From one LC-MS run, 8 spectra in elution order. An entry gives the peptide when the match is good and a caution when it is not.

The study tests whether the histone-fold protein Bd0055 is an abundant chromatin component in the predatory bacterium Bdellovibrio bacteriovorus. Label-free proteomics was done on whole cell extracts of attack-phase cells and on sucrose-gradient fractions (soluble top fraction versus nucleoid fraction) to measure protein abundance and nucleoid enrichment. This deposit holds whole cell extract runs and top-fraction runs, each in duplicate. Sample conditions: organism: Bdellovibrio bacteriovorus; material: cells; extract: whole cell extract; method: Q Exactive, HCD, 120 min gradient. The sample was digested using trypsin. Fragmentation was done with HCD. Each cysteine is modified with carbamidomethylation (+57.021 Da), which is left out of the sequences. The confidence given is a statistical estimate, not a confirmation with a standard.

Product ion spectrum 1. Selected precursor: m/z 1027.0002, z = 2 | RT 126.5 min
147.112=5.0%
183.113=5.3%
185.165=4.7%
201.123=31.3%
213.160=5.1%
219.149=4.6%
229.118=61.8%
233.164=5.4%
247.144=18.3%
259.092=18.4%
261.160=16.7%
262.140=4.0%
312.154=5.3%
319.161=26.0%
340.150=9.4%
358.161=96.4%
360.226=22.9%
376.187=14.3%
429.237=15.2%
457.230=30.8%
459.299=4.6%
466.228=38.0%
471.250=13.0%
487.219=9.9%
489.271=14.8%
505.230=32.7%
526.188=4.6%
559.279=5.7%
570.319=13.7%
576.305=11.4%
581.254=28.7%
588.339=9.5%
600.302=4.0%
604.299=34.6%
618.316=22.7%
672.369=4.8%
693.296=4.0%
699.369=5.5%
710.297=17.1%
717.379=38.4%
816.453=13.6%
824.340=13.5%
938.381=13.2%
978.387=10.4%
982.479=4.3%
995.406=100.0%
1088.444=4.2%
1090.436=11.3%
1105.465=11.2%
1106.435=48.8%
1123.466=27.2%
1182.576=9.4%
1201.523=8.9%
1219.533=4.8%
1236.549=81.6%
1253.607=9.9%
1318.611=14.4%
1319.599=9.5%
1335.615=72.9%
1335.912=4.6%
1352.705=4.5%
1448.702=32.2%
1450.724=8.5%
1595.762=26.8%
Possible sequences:
1) VEEVFIVLQGNNEDFGDK via the M+1 peak (confidence 99%)
Explained peaks:
147.112=5.0% (y1)
183.113=5.3% (?)
185.165=4.7% (IV-CO internal)
201.123=31.3% (a2)
213.160=5.1% (IV internal)
219.149=4.6% (VF-CO internal)
229.118=61.8% (b2)
233.164=5.4% (FI-CO internal)
247.144=18.3% (VF internal)
259.092=18.4% (EE internal)
261.160=16.7% (FI internal)
262.140=4.0% (y2)
312.154=5.3% (?)
319.161=26.0% (y3)
340.150=9.4% (b3-H2O)
358.161=96.4% (b3)
360.226=22.9% (VFI internal)
376.187=14.3% (EVF internal)
429.237=15.2% (a4)
457.230=30.8% (b4)
459.299=4.6% (VFIV internal)
466.228=38.0% (y4)
471.250=13.0% (?)
487.219=9.9% (?)
489.271=14.8% (EVFI internal)
505.230=32.7% (EEVF internal)
526.188=4.6% (?)
559.279=5.7% (?)
570.319=13.7% (?)
576.305=11.4% (a5)
581.254=28.7% (y5)
588.339=9.5% (?)
600.302=4.0% (?)
604.299=34.6% (b5)
618.316=22.7% (?)
672.369=4.8% (?)
693.296=4.0% (?)
699.369=5.5% (b6-H2O)
710.297=17.1% (y6)
717.379=38.4% (b6)
816.453=13.6% (b7)
824.340=13.5% (y7)
938.381=13.2% (y8)
978.387=10.4% (y9-NH3)
982.479=4.3% (?)
995.406=100.0% (y9)
1088.444=4.2% (?)
1090.436=11.3% (?)
1105.465=11.2% (y10-H2O)
1106.435=48.8% (y10-NH3)
1123.466=27.2% (y10)
1182.576=9.4% (?)
1201.523=8.9% (?)
1219.533=4.8% (y11-NH3)
1236.549=81.6% (y11)
1253.607=9.9% (?)
1318.611=14.4% (?)
1319.599=9.5% (?)
1335.615=72.9% (y12)
1335.912=4.6% (?)
1352.705=4.5% (?)
1448.702=32.2% (y13)
1450.724=8.5% (?)
1595.762=26.8% (y14)

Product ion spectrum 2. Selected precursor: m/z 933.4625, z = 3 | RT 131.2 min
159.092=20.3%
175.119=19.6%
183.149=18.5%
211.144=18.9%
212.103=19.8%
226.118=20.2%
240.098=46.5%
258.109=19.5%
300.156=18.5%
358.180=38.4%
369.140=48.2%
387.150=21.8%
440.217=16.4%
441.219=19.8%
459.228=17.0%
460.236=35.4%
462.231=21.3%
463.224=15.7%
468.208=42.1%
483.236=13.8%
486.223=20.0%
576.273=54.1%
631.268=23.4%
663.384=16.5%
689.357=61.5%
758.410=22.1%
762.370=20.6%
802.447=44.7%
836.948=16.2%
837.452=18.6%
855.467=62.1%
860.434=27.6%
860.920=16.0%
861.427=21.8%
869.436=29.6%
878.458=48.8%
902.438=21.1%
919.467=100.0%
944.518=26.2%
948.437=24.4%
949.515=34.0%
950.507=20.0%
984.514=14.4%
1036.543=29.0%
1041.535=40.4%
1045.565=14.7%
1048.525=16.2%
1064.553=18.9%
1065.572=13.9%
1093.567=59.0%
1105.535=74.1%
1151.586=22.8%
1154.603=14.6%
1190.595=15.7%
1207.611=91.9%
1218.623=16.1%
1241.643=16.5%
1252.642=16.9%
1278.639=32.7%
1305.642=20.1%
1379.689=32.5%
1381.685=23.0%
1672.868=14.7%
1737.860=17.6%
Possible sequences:
1) EQEVYLGEIPLM[+15.9949]TANGSFIINGTER via the M+1 peak (confidence 99%)
Explained peaks:
159.092=20.3% (?)
175.119=19.6% (y1)
183.149=18.5% (IP-CO internal)
211.144=18.9% (IP internal)
212.103=19.8% (?)
226.118=20.2% (?)
240.098=46.5% (b2-H2O)
258.109=19.5% (b2)
300.156=18.5% (LGE internal)
358.180=38.4% (PLM[+15.9949] internal)
369.140=48.2% (b3-H2O)
387.150=21.8% (b3)
440.217=16.4% (?)
441.219=19.8% (?)
459.228=17.0% (PLM[+15.9949]T internal)
460.236=35.4% (?)
462.231=21.3% (y4)
463.224=15.7% (?)
468.208=42.1% (b4-H2O)
483.236=13.8% (?)
486.223=20.0% (b4)
576.273=54.1% (y5)
631.268=23.4% (b5-H2O)
663.384=16.5% (?)
689.357=61.5% (y6)
758.410=22.1% (?)
762.370=20.6% (b6)
802.447=44.7% (y7)
836.948=16.2% (?)
837.452=18.6% (?)
855.467=62.1% (?)
860.434=27.6% (y16-NH3^2)
860.920=16.0% (?)
861.427=21.8% (?)
869.436=29.6% (?)
878.458=48.8% (?)
902.438=21.1% (?)
919.467=100.0% (?)
944.518=26.2% (?)
948.437=24.4% (b8)
949.515=34.0% (y8)
950.507=20.0% (?)
984.514=14.4% (?)
1036.543=29.0% (y9)
1041.535=40.4% (?)
1045.565=14.7% (?)
1048.525=16.2% (?)
1064.553=18.9% (?)
1065.572=13.9% (?)
1093.567=59.0% (y10)
1105.535=74.1% (?)
1151.586=22.8% (?)
1154.603=14.6% (?)
1190.595=15.7% (y11-NH3)
1207.611=91.9% (y11)
1218.623=16.1% (?)
1241.643=16.5% (?)
1252.642=16.9% (?)
1278.639=32.7% (y12)
1305.642=20.1% (?)
1379.689=32.5% (y13)
1381.685=23.0% (?)
1672.868=14.7% (y16-CH4SO)
1737.860=17.6% (?)

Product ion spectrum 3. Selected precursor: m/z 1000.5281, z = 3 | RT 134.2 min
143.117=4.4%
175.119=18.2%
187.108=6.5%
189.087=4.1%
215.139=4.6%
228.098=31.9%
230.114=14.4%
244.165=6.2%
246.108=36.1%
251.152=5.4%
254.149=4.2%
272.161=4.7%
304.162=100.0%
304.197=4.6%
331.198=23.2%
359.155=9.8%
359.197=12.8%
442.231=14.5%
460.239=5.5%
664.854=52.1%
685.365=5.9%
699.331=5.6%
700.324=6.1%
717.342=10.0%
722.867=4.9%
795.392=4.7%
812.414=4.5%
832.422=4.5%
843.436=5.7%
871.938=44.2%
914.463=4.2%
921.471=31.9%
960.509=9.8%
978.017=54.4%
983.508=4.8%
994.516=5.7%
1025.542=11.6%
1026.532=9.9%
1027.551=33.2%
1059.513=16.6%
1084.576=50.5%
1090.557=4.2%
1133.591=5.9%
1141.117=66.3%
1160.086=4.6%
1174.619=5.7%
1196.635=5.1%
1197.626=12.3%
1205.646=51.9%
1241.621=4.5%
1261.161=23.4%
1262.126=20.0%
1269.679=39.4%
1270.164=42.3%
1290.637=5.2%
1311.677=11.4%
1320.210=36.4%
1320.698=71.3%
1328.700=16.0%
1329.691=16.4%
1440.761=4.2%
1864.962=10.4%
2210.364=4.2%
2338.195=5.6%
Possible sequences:
1) TSGLTQELNVLVGLEDIRPTTPLMDER via the M+2 peak (confidence 99%)
Explained peaks:
143.117=4.4% (?)
175.119=18.2% (y1)
187.108=6.5% (?)
189.087=4.1% (b2)
215.139=4.6% (LT internal)
228.098=31.9% (b3-H2O)
230.114=14.4% (TQ internal)
244.165=6.2% (?)
246.108=36.1% (b3)
251.152=5.4% (?)
254.149=4.2% (GLT-H2O internal)
272.161=4.7% (GLT internal)
304.162=100.0% (y2)
304.197=4.6% (?)
331.198=23.2% (a4)
359.155=9.8% (TQE internal)
359.197=12.8% (b4)
442.231=14.5% (b5-H2O)
460.239=5.5% (b5)
664.854=52.1% (y11^2)
685.365=5.9% (?)
699.331=5.6% (b7-H2O)
700.324=6.1% (b7-NH3)
717.342=10.0% (b7)
722.867=4.9% (?)
795.392=4.7% (?)
812.414=4.5% (b8-H2O)
832.422=4.5% (?)
843.436=5.7% (y14^2)
871.938=44.2% (y15^2)
914.463=4.2% (?)
921.471=31.9% (y16^2)
960.509=9.8% (?)
978.017=54.4% (y17^2)
983.508=4.8% (?)
994.516=5.7% (?)
1025.542=11.6% (b10-H2O)
1026.532=9.9% (?)
1027.551=33.2% (y18^2)
1059.513=16.6% (y9)
1084.576=50.5% (y19^2)
1090.557=4.2% (?)
1133.591=5.9% (?)
1141.117=66.3% (y20^2)
1160.086=4.6% (?)
1174.619=5.7% (?)
1196.635=5.1% (y21-H2O^2)
1197.626=12.3% (?)
1205.646=51.9% (y21^2)
1241.621=4.5% (?)
1261.161=23.4% (y22-NH3^2)
1262.126=20.0% (?)
1269.679=39.4% (y22^2)
1270.164=42.3% (?)
1290.637=5.2% (?)
1311.677=11.4% (y11-NH3)
1320.210=36.4% (?)
1320.698=71.3% (?)
1328.700=16.0% (y11)
1329.691=16.4% (?)
1440.761=4.2% (?)
1864.962=10.4% (?)
2210.364=4.2% (?)
2338.195=5.6% (?)

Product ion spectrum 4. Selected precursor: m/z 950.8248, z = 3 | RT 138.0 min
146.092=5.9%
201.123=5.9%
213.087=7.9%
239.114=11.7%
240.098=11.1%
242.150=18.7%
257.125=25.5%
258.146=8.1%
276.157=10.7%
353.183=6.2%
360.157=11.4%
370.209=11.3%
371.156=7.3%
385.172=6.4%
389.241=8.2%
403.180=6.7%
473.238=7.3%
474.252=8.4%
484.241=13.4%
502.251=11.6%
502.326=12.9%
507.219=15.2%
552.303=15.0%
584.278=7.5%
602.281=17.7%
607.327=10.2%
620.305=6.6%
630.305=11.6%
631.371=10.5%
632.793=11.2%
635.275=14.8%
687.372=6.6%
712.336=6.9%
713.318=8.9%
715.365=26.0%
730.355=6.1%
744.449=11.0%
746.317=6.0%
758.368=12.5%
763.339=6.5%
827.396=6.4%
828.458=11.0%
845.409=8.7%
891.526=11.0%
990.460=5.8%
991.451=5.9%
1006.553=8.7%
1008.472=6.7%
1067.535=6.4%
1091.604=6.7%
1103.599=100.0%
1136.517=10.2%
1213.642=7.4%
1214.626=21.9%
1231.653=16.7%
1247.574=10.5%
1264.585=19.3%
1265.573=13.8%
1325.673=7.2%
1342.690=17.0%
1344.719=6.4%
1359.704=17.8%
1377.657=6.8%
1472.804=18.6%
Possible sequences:
1) LSDSVQQSYQQILQQPDFLELIEK via the M+1 peak (confidence 99%)
Explained peaks:
146.092=5.9% (?)
201.123=5.9% (b2)
213.087=7.9% (PD internal)
239.114=11.7% (?)
240.098=11.1% (?)
242.150=18.7% (QI internal)
257.125=25.5% (QQ internal)
258.146=8.1% (y2-H2O)
276.157=10.7% (y2)
353.183=6.2% (?)
360.157=11.4% (PDF internal)
370.209=11.3% (QQI internal)
371.156=7.3% (?)
385.172=6.4% (b4-H2O)
389.241=8.2% (y3)
403.180=6.7% (b4)
473.238=7.3% (PDFL internal)
474.252=8.4% (a5)
484.241=13.4% (b5-H2O)
502.251=11.6% (b5)
502.326=12.9% (y4)
507.219=15.2% (QQSY internal)
552.303=15.0% (y9^2)
584.278=7.5% (?)
602.281=17.7% (PDFLE internal)
607.327=10.2% (y10-H2O^2)
620.305=6.6% (?)
630.305=11.6% (b6)
631.371=10.5% (y5)
632.793=11.2% (?)
635.275=14.8% (?)
687.372=6.6% (?)
712.336=6.9% (?)
713.318=8.9% (?)
715.365=26.0% (PDFLEL internal)
730.355=6.1% (?)
744.449=11.0% (y6)
746.317=6.0% (?)
758.368=12.5% (b7)
763.339=6.5% (?)
827.396=6.4% (b8-H2O)
828.458=11.0% (?)
845.409=8.7% (b8)
891.526=11.0% (y7)
990.460=5.8% (b9-H2O)
991.451=5.9% (b9-NH3)
1006.553=8.7% (y8)
1008.472=6.7% (b9)
1067.535=6.4% (?)
1091.604=6.7% (?)
1103.599=100.0% (y9)
1136.517=10.2% (b10)
1213.642=7.4% (y10-H2O)
1214.626=21.9% (y10-NH3)
1231.653=16.7% (y10)
1247.574=10.5% (b11-NH3)
1264.585=19.3% (b11)
1265.573=13.8% (?)
1325.673=7.2% (?)
1342.690=17.0% (y11-NH3)
1344.719=6.4% (?)
1359.704=17.8% (y11)
1377.657=6.8% (b12)
1472.804=18.6% (y12)

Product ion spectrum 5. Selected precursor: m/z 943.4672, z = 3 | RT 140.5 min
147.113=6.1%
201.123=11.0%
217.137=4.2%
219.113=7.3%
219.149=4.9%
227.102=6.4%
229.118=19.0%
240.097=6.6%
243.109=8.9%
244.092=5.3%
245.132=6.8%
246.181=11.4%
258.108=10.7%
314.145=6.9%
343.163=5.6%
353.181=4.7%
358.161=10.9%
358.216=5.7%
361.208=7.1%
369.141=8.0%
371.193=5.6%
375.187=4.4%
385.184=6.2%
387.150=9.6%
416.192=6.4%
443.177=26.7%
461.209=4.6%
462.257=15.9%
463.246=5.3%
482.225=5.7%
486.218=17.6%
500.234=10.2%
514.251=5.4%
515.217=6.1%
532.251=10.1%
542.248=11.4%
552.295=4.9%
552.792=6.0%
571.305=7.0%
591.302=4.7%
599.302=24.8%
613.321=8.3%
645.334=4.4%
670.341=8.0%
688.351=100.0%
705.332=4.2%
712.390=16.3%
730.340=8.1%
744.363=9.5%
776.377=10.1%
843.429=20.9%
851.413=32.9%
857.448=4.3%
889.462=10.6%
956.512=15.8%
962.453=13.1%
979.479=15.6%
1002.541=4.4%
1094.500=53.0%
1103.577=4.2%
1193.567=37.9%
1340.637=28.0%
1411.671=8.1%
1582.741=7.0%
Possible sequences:
1) VEEQIIMIFAAGNAFVDQYPETDVK via the M+1 peak (confidence 99%)
Explained peaks:
147.113=6.1% (y1)
201.123=11.0% (a2)
217.137=4.2% (IM-CO internal)
219.113=7.3% (FA internal)
219.149=4.9% (?)
227.102=6.4% (PE internal)
229.118=19.0% (b2)
240.097=6.6% (EQ-H2O internal)
243.109=8.9% (AGN internal)
244.092=5.3% (DQ internal)
245.132=6.8% (IM internal)
246.181=11.4% (y2)
258.108=10.7% (EQ internal)
314.145=6.9% (AAGN internal)
343.163=5.6% (VDQ internal)
353.181=4.7% (EQI-H2O internal)
358.161=10.9% (b3)
358.216=5.7% (IIM internal)
361.208=7.1% (y3)
369.141=8.0% (EEQ-H2O internal)
371.193=5.6% (EQI internal)
375.187=4.4% (?)
385.184=6.2% (?)
387.150=9.6% (EEQ internal)
416.192=6.4% (?)
443.177=26.7% (PETD internal)
461.209=4.6% (?)
462.257=15.9% (y4)
463.246=5.3% (?)
482.225=5.7% (?)
486.218=17.6% (b4)
500.234=10.2% (EEQI internal)
514.251=5.4% (?)
515.217=6.1% (?)
532.251=10.1% (?)
542.248=11.4% (PETDV internal)
552.295=4.9% (?)
552.792=6.0% (?)
571.305=7.0% (a5)
591.302=4.7% (y5)
599.302=24.8% (b5)
613.321=8.3% (?)
645.334=4.4% (?)
670.341=8.0% (y6-H2O)
688.351=100.0% (y6)
705.332=4.2% (?)
712.390=16.3% (b6)
730.340=8.1% (?)
744.363=9.5% (?)
776.377=10.1% (?)
843.429=20.9% (b7)
851.413=32.9% (y7)
857.448=4.3% (?)
889.462=10.6% (?)
956.512=15.8% (b8)
962.453=13.1% (y8-NH3)
979.479=15.6% (y8)
1002.541=4.4% (?)
1094.500=53.0% (y9)
1103.577=4.2% (b9)
1193.567=37.9% (y10)
1340.637=28.0% (y11)
1411.671=8.1% (y12)
1582.741=7.0% (y14)

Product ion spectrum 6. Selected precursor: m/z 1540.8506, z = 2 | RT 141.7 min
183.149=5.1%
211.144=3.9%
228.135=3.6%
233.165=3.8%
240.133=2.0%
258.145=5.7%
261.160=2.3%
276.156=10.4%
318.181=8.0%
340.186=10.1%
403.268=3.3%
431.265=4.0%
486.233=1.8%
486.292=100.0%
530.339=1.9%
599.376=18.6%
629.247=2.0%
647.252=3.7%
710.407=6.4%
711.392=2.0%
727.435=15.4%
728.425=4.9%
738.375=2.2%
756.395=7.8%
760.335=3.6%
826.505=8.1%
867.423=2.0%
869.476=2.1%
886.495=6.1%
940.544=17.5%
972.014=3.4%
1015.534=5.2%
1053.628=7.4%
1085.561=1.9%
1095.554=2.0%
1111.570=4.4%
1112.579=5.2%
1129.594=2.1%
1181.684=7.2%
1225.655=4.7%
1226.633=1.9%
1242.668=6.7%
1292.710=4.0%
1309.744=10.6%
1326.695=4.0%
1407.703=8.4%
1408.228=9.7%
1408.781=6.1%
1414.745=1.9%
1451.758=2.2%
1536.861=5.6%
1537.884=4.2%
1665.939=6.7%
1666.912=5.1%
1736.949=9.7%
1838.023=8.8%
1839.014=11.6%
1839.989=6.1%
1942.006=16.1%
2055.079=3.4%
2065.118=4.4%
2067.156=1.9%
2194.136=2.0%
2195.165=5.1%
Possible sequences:
1) FIGLVENLENLTAEQVQQLNVQIPIEK via the M+1 peak (confidence 90%)
Explained peaks:
183.149=5.1% (IP-CO internal)
211.144=3.9% (IP internal)
228.135=3.6% (NL internal)
233.165=3.8% (a2)
240.133=2.0% (?)
258.145=5.7% (y2-H2O)
261.160=2.3% (b2)
276.156=10.4% (y2)
318.181=8.0% (b3)
340.186=10.1% (PIE internal)
403.268=3.3% (a4)
431.265=4.0% (b4)
486.233=1.8% (?)
486.292=100.0% (y4)
530.339=1.9% (b5)
599.376=18.6% (y5)
629.247=2.0% (?)
647.252=3.7% (?)
710.407=6.4% (y6-NH3)
711.392=2.0% (?)
727.435=15.4% (y6)
728.425=4.9% (?)
738.375=2.2% (?)
756.395=7.8% (b7-NH3)
760.335=3.6% (?)
826.505=8.1% (y7)
867.423=2.0% (?)
869.476=2.1% (b8-NH3)
886.495=6.1% (b8)
940.544=17.5% (y8)
972.014=3.4% (?)
1015.534=5.2% (b9)
1053.628=7.4% (y9)
1085.561=1.9% (?)
1095.554=2.0% (?)
1111.570=4.4% (b10-H2O)
1112.579=5.2% (b10-NH3)
1129.594=2.1% (b10)
1181.684=7.2% (y10)
1225.655=4.7% (b11-NH3)
1226.633=1.9% (?)
1242.668=6.7% (b11)
1292.710=4.0% (y11-NH3)
1309.744=10.6% (y11)
1326.695=4.0% (b12-NH3)
1407.703=8.4% (?)
1408.228=9.7% (?)
1408.781=6.1% (?)
1414.745=1.9% (b13)
1451.758=2.2% (?)
1536.861=5.6% (y13)
1537.884=4.2% (?)
1665.939=6.7% (y14)
1666.912=5.1% (?)
1736.949=9.7% (y15)
1838.023=8.8% (y16)
1839.014=11.6% (y16 13C)
1839.989=6.1% (?)
1942.006=16.1% (?)
2055.079=3.4% (?)
2065.118=4.4% (y18)
2067.156=1.9% (?)
2194.136=2.0% (y19)
2195.165=5.1% (?)

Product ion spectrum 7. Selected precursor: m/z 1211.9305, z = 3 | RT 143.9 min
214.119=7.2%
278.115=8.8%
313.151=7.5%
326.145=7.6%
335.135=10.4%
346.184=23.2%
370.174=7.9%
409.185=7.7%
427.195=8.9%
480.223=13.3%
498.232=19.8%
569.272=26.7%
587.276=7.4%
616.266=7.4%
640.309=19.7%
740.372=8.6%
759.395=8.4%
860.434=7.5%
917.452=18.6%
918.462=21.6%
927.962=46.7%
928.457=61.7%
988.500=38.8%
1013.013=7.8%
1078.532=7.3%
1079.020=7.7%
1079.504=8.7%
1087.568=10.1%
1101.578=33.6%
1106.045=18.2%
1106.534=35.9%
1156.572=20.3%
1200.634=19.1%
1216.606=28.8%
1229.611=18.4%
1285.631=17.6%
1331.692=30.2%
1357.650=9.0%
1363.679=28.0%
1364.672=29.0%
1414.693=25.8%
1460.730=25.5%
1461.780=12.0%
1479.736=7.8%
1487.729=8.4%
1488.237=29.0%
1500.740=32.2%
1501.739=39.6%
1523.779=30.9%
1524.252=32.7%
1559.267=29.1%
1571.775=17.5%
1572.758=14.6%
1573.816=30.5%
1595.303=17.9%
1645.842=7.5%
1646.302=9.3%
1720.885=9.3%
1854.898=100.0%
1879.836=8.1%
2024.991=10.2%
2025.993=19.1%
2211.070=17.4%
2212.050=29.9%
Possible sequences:
1) GAGSATAAAFLEQFVGEGIPWAHFDIAGTGWAVGNR via the M+2 peak (confidence 85%)
2) GAGSATAAAFLEQ[+0.9840]FVGEGIPWAHFDIAGTGWAVGNR via the M+1 peak (confidence 5%)
Explained peaks for the leading candidate:
214.119=7.2% (AAA internal)
278.115=8.8% (?)
313.151=7.5% (?)
326.145=7.6% (b5-H2O)
335.135=10.4% (?)
346.184=23.2% (y3)
370.174=7.9% (?)
409.185=7.7% (?)
427.195=8.9% (b6-H2O)
480.223=13.3% (?)
498.232=19.8% (b7-H2O)
569.272=26.7% (b8-H2O)
587.276=7.4% (b8)
616.266=7.4% (?)
640.309=19.7% (b9-H2O)
740.372=8.6% (?)
759.395=8.4% (y7)
860.434=7.5% (y8)
917.452=18.6% (y9)
918.462=21.6% (b11)
927.962=46.7% (y17^2)
928.457=61.7% (y17^2 13C)
988.500=38.8% (y10)
1013.013=7.8% (y19^2)
1078.532=7.3% (?)
1079.020=7.7% (?)
1079.504=8.7% (?)
1087.568=10.1% (?)
1101.578=33.6% (y11)
1106.045=18.2% (y21^2)
1106.534=35.9% (?)
1156.572=20.3% (?)
1200.634=19.1% (?)
1216.606=28.8% (y12)
1229.611=18.4% (?)
1285.631=17.6% (?)
1331.692=30.2% (?)
1357.650=9.0% (y25^2)
1363.679=28.0% (y13)
1364.672=29.0% (y13 13C)
1414.693=25.8% (?)
1460.730=25.5% (b16-H2O)
1461.780=12.0% (?)
1479.736=7.8% (?)
1487.729=8.4% (y27^2)
1488.237=29.0% (y27^2 13C)
1500.740=32.2% (y14)
1501.739=39.6% (y14 13C)
1523.779=30.9% (?)
1524.252=32.7% (?)
1559.267=29.1% (?)
1571.775=17.5% (y15)
1572.758=14.6% (?)
1573.816=30.5% (?)
1595.303=17.9% (?)
1645.842=7.5% (?)
1646.302=9.3% (?)
1720.885=9.3% (?)
1854.898=100.0% (y17)
1879.836=8.1% (?)
2024.991=10.2% (y19)
2025.993=19.1% (y19 13C)
2211.070=17.4% (y21)
2212.050=29.9% (?)

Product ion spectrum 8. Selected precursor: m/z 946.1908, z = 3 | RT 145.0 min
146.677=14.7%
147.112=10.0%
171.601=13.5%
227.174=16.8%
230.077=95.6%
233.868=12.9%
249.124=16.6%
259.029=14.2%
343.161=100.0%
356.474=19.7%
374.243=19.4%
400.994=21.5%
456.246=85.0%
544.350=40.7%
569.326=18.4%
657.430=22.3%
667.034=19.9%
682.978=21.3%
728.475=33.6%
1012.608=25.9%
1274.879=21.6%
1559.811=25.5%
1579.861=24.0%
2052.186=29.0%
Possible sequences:
1) N[+0.9840]NILLQAGTSVLAQANSQANVALGLLNK (confidence 55%)
2) NN[+0.9840]ILLQAGTSVLAQANSQANVALGLLNK (confidence 35%)
Explained peaks for the leading candidate:
146.677=14.7% (?)
147.112=10.0% (y1)
171.601=13.5% (?)
227.174=16.8% (IL internal)
230.077=95.6% (b2)
233.868=12.9% (?)
249.124=16.6% (?)
259.029=14.2% (?)
343.161=100.0% (b3)
356.474=19.7% (?)
374.243=19.4% (y3)
400.994=21.5% (?)
456.246=85.0% (b4)
544.350=40.7% (y5)
569.326=18.4% (b5)
657.430=22.3% (y6)
667.034=19.9% (?)
682.978=21.3% (?)
728.475=33.6% (y7)
1012.608=25.9% (y10)
1274.879=21.6% (?)
1559.811=25.5% (?)
1579.861=24.0% (?)
2052.186=29.0% (?)